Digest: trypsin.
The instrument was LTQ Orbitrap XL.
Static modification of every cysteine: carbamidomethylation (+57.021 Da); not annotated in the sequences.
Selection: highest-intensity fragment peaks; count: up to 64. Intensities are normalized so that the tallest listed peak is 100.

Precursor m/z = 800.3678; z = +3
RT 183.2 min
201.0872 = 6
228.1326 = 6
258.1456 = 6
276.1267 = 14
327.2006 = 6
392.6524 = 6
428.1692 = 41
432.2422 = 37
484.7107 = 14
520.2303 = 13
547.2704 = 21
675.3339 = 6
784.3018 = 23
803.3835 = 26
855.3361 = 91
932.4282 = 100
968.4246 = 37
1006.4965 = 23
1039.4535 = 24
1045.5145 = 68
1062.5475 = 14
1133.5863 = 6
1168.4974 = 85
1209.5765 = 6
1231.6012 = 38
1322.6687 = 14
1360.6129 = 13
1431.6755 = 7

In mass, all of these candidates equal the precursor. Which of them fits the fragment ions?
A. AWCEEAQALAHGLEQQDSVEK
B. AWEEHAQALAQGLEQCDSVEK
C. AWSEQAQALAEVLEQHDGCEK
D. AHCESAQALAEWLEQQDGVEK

D, AHCESAQALAEWLEQQDGVEK. How many b and y ions does each candidate match? 0 for A, 0 for B, 0 for C and 18 for D.

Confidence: 99%
Marked peaks:
* 932.43 = y8
* 855.34 = b8
* 1168.50 = b11
* 1045.51 = y9
* 428.17 = b8++
* 1231.60 = y10
* 968.42 = b9
* 432.24 = y4
* 803.38 = y7
* 1039.45 = b10
* 784.30 = b7
* 547.27 = y5
* 484.71 = b9++
* 1360.61 = y11
* 520.23 = b10++
* 1431.68 = y12
* 392.65 = b7++
* 258.15 = y2-H2O
* 675.33 = y6
* 201.09 = internal-AE